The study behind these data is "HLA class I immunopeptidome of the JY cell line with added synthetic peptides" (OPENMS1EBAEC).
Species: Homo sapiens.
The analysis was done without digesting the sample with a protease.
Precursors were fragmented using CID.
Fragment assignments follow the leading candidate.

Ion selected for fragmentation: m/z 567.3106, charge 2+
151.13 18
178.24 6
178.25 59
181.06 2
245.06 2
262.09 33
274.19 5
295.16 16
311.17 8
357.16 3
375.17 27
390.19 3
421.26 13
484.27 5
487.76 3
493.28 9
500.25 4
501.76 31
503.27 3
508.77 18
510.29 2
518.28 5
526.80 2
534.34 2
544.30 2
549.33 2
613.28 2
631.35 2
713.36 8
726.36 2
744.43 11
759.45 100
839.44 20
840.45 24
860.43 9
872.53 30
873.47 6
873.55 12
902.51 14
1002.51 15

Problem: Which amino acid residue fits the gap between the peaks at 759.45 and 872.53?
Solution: They sit 113.08 apart, and that matches leucine or isoleucine (L/I) (residue mass 113.08).

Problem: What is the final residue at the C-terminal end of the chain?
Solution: It is valine (V).

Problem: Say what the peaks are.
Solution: 759.45: y6; 262.09: b2; 872.53: y7; 375.17: b3; 508.77: b8 2+; 421.26: y3; 860.43: b7; 311.17: b3-CH4SO; 713.36: b6; 274.19: y2; 500.25: b8-NH3 2+; 357.16: b3-H2O; 245.06: b2-NH3; 510.29: y8 2+; 534.34: y4

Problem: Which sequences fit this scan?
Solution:
1) NM[+15.9949]LPQIFRV	99%
Probably co-isolated: KLM[+15.9949]ELLEEI, charge 2, m/z 567.31; its peaks: 390.19: y3; 503.27: y4; 631.35: b5; 744.43: b6; 1002.51: b8